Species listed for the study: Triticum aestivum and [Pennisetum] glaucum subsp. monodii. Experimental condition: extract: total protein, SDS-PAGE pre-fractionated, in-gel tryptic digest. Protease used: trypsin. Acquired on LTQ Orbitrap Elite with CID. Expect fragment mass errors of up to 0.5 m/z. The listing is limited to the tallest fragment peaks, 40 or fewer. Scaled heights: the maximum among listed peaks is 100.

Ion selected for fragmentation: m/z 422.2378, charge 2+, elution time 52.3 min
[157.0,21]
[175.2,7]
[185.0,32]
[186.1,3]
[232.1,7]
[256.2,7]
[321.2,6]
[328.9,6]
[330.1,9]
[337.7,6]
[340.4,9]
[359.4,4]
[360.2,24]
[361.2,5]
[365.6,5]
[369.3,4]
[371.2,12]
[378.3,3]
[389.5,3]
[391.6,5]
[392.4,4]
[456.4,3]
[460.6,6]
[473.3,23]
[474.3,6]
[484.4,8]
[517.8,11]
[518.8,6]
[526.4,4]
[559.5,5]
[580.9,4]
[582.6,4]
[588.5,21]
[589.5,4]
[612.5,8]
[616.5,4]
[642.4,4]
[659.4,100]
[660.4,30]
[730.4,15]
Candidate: LAADLQGR
How sure: very high
Mass error: +0.0 ppm | Share of listed intensity explained: 76% | Bond coverage: 7 of 7 | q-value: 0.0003 | Neutral mass: 842.461 Da | Residues the ladder does not order: none
Fragment ions: a2 or y1-H2O (157.0), y1 (175.2), b2 (185.0), y2 (232.1), b3 (256.2), y6^2 (330.1), y3 (360.2), y3+i (361.2), b4 (371.2), y4 (473.3), y4+i (474.3), b5 (484.4), y5 (588.5), y5+i (589.5), b6 (612.5), y6-NH3 (642.4), y6 (659.4), y6+i (660.4), y7 (730.4)